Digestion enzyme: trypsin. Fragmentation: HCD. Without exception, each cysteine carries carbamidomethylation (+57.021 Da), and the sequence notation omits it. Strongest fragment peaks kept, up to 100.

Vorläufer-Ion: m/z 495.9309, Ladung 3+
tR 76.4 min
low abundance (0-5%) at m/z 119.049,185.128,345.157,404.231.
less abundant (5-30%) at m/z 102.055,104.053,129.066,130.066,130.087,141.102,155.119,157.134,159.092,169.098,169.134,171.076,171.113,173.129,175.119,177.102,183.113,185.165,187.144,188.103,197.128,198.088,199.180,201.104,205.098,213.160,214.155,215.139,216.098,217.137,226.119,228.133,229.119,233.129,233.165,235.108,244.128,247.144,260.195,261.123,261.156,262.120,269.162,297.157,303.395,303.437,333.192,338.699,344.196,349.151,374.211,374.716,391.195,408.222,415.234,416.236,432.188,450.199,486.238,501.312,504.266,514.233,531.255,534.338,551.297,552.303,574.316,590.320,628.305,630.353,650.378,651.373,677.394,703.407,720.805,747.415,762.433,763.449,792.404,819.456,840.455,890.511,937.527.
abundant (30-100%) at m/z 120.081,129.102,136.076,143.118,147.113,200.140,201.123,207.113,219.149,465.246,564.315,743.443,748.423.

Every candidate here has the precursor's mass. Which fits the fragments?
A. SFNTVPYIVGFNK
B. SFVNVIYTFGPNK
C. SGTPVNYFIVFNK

A - SFNTVPYIVGFNK.

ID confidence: 99%
Marked peaks:
ion	m/z
y1	147.11
y2	261.16
y3	408.22
y4	465.25
y4^2	233.13
y5	564.32
y6	677.39
y7	840.46
b2	235.11
b3	349.15
b4	450.20
y1-H2O	129.10
y1-NH3	130.09
y2-NH3	244.13
y3-NH3	391.20
b4-H2O	432.19
b5-H2O	531.26
b6-H2O	628.31
a2	207.11
internal PYI	374.21
imm F	120.08
imm Y	136.08